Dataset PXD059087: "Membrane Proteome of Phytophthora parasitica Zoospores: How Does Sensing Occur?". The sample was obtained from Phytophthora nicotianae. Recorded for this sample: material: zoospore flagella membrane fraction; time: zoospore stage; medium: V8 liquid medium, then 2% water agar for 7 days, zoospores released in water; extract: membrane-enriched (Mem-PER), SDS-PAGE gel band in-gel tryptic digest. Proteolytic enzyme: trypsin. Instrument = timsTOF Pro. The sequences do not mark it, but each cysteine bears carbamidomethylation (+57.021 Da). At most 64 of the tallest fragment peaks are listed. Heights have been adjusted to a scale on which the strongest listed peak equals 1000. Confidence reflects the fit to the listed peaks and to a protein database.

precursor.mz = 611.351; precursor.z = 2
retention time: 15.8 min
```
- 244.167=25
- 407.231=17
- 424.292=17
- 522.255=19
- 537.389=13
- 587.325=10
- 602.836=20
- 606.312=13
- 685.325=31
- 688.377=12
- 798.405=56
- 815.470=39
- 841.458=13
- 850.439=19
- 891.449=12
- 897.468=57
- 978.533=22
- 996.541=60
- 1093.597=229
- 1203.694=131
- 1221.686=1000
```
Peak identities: y_2 = 244.167, y_3 = 407.231, y_4 = 522.255, y_5 = 685.325, y_6 = 798.405, y_7 = 897.468, y_8 = 996.541, y_9 = 1093.597, b_4 = 424.292, b_7 = 815.470, b_8 = 978.533, p-17^2 = 602.836, p = 1221.686
Best hit: KPVVIYDYPK
How sure: firm, 99%
Modified residues: none
Chemical formula: C60H92N12O15
Share of listed intensity explained: 88%
Backbone bonds with an ion: 8 of 9
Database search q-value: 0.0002
Protein match: asparagine--tRNA ligase (AM587_10011534, W2HJP1)
Position in protein: 381-390
Taxon: Phytophthora nicotianae
Precursor neutral mass: 1220.687 Da